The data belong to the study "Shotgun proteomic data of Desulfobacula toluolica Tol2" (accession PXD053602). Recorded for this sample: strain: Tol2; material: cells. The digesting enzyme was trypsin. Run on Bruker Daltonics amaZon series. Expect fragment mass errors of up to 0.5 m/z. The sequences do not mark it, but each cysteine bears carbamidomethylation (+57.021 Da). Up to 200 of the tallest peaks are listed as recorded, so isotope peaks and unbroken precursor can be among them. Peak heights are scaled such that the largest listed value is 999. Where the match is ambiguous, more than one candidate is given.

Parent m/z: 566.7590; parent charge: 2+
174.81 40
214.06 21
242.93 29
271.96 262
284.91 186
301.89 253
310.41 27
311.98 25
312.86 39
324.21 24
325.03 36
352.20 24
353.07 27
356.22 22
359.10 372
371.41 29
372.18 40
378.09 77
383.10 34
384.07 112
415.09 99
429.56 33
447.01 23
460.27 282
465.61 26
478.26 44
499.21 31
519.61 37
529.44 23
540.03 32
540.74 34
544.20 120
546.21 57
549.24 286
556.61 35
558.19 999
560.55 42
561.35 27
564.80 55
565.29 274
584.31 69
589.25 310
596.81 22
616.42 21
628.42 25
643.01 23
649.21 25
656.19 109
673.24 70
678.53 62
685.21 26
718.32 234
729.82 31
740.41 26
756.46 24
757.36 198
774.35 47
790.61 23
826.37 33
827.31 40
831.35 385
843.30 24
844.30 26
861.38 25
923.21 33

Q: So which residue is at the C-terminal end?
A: Residue: arginine (R).

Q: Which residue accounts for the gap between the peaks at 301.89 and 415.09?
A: The two peaks differ by 113.20; this matches leucine or isoleucine (L/I), residue mass 113.08.

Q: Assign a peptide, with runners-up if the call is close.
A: WDLEETSPR
Posterior probability: 0.99

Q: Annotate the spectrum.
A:
precursor-18^2: 558.19
y7: 831.35
y3: 359.10
y5: 589.25
y4: 460.27
y2: 271.96
b2: 301.89
y6: 718.32
b4: 544.20
b3: 415.09
b5: 673.24
b6: 774.35
b7: 861.38
b7-18: 843.30